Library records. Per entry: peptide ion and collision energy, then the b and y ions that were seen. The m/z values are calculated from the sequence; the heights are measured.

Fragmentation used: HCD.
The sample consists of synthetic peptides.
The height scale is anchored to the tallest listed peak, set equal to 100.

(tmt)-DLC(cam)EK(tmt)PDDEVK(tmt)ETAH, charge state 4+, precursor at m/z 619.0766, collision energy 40
- 830.42:5% b10^2+
- 814.46:2% y5
- 780.88:10% b9^2+
- 773.41:8% b14^3+
- 749.73:11% b13^3+
- 747.35:8% b4
- 716.36:37% b8^2+
- 716.05:13% b12^3+
- 673.03:12% b11^3+
- 658.85:19% b7^2+
- 619.33:12% y12^3+
- 618.31:7% b3
- 552.81:30% b5^2+
- 521.79:1% y7^2+
- 458.28:8% b2
- 345.20:15% b1
- 328.16:4% y3
- 227.11:15% y2
- 156.08:100% y1

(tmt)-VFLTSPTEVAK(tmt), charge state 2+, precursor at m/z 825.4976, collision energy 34
- 1321.76:27% y10
- 1274.72:6% b10
- 1203.68:9% b9
- 1174.69:16% y9
- 1104.61:10% b8
- 1061.60:29% y8
- 975.57:3% b7
- 960.56:26% y7
- 874.52:22% b6
- 873.52:84% y6
- 777.47:57% b5
- 776.47:7% y5
- 690.44:46% b4
- 675.42:10% y4
- 661.38:1% y10^2+
- 589.39:54% b3
- 546.38:29% y3
- 480.78:1% y7^2+
- 476.31:67% b2
- 447.31:45% y2
- 437.27:4% y6^2+
- 376.28:51% y1
- 329.24:100% b1

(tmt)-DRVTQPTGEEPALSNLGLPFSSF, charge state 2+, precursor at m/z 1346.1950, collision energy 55
- 1213.64:8% b9
- 1084.59:6% b8
- 829.47:20% b5
- 755.89:5% b12^2+
- 720.37:12% b11^2+
- 701.41:42% b4
- 600.37:9% b3
- 501.30:48% b2
- 345.20:100% b1
- 340.15:3% y3
- 253.12:39% y2
- 166.09:72% y1

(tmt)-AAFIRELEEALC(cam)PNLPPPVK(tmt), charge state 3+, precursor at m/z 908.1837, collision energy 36
- 1957.04:3% b15
- 1843.96:3% b14
- 1632.86:7% b12
- 1472.83:11% b11
- 1359.75:7% b10
- 1288.71:5% b9
- 1159.67:3% b8
- 1090.68:7% y8
- 1030.62:1% b7
- 1027.55:1% b16^2+
- 993.63:1% y7
- 979.02:15% b15^2+
- 922.48:63% b14^2+
- 917.54:1% b6
- 879.59:4% y6
- 865.46:3% b13^2+
- 816.93:44% b12^2+
- 766.50:100% y5
- 736.92:20% b11^2+
- 680.38:18% b10^2+
- 669.45:83% y4
- 644.86:12% b9^2+
- 632.40:2% b4
- 580.34:4% b8^2+
- 572.40:54% y3
- 519.31:2% b3
- 475.34:5% y2
- 459.27:1% b6^2+
- 394.75:1% b5^2+
- 383.75:35% y5^2+
- 376.28:20% y1
- 372.24:2% b2
- 335.23:46% y4^2+
- 301.21:4% b1
- 286.70:12% y3^2+

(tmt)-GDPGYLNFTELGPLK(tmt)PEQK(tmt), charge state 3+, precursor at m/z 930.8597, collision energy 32
- 1698.02:2% y11
- 1596.97:2% y10
- 1493.75:6% b12
- 1467.93:4% y9
- 1436.73:7% b11
- 1354.85:16% y8
- 1323.64:13% b10
- 1297.82:11% y7
- 1200.77:4% y6
- 1195.18:10% y17^2+
- 1194.60:6% b9
- 1144.12:2% b17^2+
- 1118.14:1% y15^2+
- 1093.55:8% b8
- 1087.69:11% y5
- 1036.61:2% y14^2+
- 1031.07:13% b15^2+
- 980.07:2% y13^2+
- 946.48:23% b7
- 923.05:3% y12^2+
- 849.51:5% y11^2+
- 832.44:21% b6
- 798.99:4% y10^2+
- 734.47:10% y9^2+
- 730.43:87% y4
- 719.36:39% b5
- 677.93:20% y8^2+
- 649.42:19% y7^2+
- 633.38:4% y3
- 556.29:14% b4
- 544.35:10% y5^2+
- 504.33:17% y2
- 499.27:2% b3
- 402.22:100% b2
- 376.28:22% y1
- 287.19:6% b1

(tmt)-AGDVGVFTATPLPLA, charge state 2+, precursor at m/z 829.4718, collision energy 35
- 1358.75:8% b12
- 1148.61:33% b10
- 1047.57:22% b9
- 976.53:27% b8
- 875.48:37% b7
- 728.41:64% b6
- 629.35:29% b5
- 572.32:14% b4
- 510.33:6% y5
- 473.26:33% b3
- 300.19:100% y3
- 203.14:19% y2

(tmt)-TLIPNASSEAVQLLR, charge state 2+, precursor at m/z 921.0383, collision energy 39
- 1510.86:6% y14
- 1397.77:8% y13
- 1312.73:2% b11
- 1284.69:69% y12
- 1213.66:3% b10
- 1187.64:4% y11
- 1142.63:2% b9
- 1073.59:4% y10
- 1002.56:4% y9
- 926.55:2% b7
- 915.53:4% y8
- 839.52:3% b6
- 828.49:2% y7
- 768.48:2% b5
- 699.45:10% y6
- 642.85:1% y12^2+
- 628.41:2% y5
- 557.39:62% b3
- 444.30:100% b2
- 401.29:3% y3
- 331.22:49% b1
- 288.20:2% y2
- 175.12:14% y1